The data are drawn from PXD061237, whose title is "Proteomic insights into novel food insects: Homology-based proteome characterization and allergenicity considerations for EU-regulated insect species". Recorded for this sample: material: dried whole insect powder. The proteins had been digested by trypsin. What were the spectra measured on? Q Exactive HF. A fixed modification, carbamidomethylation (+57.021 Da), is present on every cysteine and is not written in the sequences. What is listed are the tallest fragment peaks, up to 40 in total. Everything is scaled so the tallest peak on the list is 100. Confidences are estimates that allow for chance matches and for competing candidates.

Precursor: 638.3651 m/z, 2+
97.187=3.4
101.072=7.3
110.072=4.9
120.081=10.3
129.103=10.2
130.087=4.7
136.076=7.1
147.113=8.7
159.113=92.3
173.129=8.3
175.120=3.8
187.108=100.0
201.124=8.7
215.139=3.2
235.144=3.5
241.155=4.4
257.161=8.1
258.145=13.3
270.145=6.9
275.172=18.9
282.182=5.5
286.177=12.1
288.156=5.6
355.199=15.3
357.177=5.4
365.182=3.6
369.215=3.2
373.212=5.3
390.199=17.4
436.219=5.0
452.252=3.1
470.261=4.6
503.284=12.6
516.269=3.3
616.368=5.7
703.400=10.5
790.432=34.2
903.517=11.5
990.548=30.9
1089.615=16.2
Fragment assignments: 101.072 (immonium Q), 129.103 (y1-H2O), 130.087 (y1-NH3), 147.113 (y1), 159.113 (a2), 173.129 (internal SI-CO), 187.108 (b2), 201.124 (internal SI), 257.161 (y2-H2O), 258.145 (y2-NH3), 270.145 (internal SIS-H2O), 275.172 (y2), 286.177 (b3), 288.156 (internal SIS), 355.199 (b4-H2O), 357.177 (internal LDQ), 373.212 (b4), 390.199 (y3), 470.261 (internal LLDQ), 503.284 (y4), 616.368 (y5), 703.400 (y6), 790.432 (y7), 903.517 (y8), 990.548 (y9), 1089.615 (y10)
Match: SVVSISSLLDQK
Match confidence: very high
PTMs: none
Error: +5.8 ppm
Explained intensity: 88%